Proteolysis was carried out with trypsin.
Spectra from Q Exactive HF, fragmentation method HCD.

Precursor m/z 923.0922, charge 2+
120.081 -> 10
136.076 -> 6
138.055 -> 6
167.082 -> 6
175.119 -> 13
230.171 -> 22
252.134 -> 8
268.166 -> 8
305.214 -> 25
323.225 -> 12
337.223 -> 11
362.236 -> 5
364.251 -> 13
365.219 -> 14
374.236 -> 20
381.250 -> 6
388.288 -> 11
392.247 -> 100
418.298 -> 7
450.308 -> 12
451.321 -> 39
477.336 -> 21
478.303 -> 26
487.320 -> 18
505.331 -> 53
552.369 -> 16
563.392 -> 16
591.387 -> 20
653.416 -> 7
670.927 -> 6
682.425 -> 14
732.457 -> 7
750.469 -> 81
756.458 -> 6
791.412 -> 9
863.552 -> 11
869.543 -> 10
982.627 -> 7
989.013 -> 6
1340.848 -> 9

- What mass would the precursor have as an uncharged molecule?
  Mass (neutral) 1844.170 Da, computed as (m/z − 1.00728) × 2.

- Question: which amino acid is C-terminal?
  Residue: lysine (K).

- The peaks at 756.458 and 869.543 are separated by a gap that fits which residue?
  The gap comes to 113.085. The residue that fits is leucine or isoleucine (L/I), residue mass 113.084.

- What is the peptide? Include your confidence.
  * [TMTpro]-SLPPGLLLPTTK[TMTpro], 0.99

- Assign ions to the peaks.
  252.134: int(PPG) | 268.166: int(PGL) | 305.214: whole tag | 364.251: a1 | 365.219: int(LPPG) | 381.250: int(PGLL) | 392.247: b1 | 451.321: y1 | 477.336: a2 | 478.303: int(PPGLL) | 487.320: b2-H2O | 505.331: b2 | 552.369: y2 | 591.387: int(PPGLLL) | 653.416: y3 | 670.927: y10²⁺ | 732.457: y4-H2O | 750.469: y4 | 756.458: b5 | 863.552: y5 | 869.543: b6 | 982.627: b7 | 1340.848: y10

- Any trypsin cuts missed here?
  Zero.

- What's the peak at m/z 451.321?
  m/z 451.321: y1, the last residue (K), charge 1+.

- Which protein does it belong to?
  Platelet glycoprotein Ib alpha chain (Gp1ba, O35930), residues 154 to 165.